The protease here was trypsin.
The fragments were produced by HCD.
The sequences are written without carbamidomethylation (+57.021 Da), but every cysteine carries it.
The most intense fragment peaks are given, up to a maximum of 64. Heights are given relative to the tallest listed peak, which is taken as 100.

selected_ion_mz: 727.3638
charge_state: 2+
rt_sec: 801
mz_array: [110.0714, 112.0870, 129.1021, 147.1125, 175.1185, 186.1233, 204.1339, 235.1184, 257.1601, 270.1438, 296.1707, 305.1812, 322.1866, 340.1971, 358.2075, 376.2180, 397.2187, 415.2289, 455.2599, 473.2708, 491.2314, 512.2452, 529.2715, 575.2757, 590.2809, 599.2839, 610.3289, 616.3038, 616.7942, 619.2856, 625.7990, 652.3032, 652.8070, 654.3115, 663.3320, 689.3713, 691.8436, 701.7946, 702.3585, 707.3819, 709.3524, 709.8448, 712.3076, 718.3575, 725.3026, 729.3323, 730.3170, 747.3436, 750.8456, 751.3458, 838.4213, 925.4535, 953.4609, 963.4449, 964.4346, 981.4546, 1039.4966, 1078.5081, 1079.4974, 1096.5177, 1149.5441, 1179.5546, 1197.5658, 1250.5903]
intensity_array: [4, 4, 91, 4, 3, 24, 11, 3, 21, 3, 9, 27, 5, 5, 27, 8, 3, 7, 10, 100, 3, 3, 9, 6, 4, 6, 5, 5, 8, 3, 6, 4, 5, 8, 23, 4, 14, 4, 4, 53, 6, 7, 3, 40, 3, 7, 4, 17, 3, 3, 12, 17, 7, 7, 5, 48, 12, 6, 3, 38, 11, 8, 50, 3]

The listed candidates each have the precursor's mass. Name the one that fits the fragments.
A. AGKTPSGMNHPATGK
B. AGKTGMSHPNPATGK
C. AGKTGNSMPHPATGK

Result: C, AGKTGNSMPHPATGK. Matched b and y ions stand at 22 for A, 22 for B and 29 for C.

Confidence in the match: firm
Explained peaks:
y(1) 147.1125
y(2) 204.1339
y(3) 305.1812
y(4) 376.2180
y(5) 473.2708
y(6) 610.3289
y(7) 707.3819
y(8) 838.4213
y(9) 925.4535
y(10) 1039.4966
y(11) 1096.5177
y(12) 1197.5658
y(12)^2 599.2839
y(13)^2 663.3320
y(14)^2 691.8436
b(3) 257.1601
b(4) 358.2075
b(5) 415.2289
b(6) 529.2715
b(7) 616.3038
b(8) 747.3436
b(10) 981.4546
b(10)^2 491.2314
b(11) 1078.5081
b(12) 1149.5441
b(12)^2 575.2757
b(13) 1250.5903
b(13)^2 625.7990
b(14)^2 654.3115
y(1)-H2O 129.1021
y(2)-H2O 186.1233
y(5)-H2O 455.2599
y(7)-H2O 689.3713
y(11)-NH3 1079.4974
y(12)-H2O 1179.5546
y(12)-H2O^2 590.2809
b(4)-H2O 340.1971
b(5)-H2O 397.2187
b(6)-NH3 512.2452
b(8)-H2O 729.3323
b(8)-NH3 730.3170
b(10)-H2O 963.4449
b(10)-NH3 964.4346
b(13)-H2O^2 616.7942
a(10) 953.4609
p-H2O^2 718.3575
int PH 235.1184
int PAT 270.1438
imm. H 110.0714